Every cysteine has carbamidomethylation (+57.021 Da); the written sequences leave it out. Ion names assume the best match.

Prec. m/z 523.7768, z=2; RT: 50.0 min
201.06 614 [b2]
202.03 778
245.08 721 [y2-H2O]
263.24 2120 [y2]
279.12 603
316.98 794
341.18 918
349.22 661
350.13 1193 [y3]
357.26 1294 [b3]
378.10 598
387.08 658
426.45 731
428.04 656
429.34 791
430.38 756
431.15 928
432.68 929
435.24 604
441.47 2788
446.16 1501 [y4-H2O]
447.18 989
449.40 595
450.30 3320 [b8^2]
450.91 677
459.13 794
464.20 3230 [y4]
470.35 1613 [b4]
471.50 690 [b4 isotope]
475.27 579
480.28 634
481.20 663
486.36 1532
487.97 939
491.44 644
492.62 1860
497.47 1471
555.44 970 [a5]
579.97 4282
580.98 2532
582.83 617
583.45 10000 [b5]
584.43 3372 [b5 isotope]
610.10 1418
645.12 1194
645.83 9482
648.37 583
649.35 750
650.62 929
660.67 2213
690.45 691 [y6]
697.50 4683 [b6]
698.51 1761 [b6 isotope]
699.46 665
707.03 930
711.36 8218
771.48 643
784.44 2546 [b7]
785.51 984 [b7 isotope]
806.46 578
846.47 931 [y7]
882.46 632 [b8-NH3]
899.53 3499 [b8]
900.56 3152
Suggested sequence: VTRLINSDE
Confidence: 0.99
Chemical formula: C43H75N13O17; Monoisotopic mass: 1045.5404 Da; Precursor error: -1.3 ppm; Intensity explained: 42%; Bond coverage: 7 of 8; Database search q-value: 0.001; Observed mass: 1045.539 Da; Order not shown by the fragments: V1-T2

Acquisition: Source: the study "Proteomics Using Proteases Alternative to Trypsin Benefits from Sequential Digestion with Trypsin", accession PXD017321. The sample was obtained from Schizosaccharomyces pombe OY26. Precursors were fragmented using CID; instrument: LTQ Orbitrap Elite. Fragment masses are of low resolution, good to about 0.5 m/z.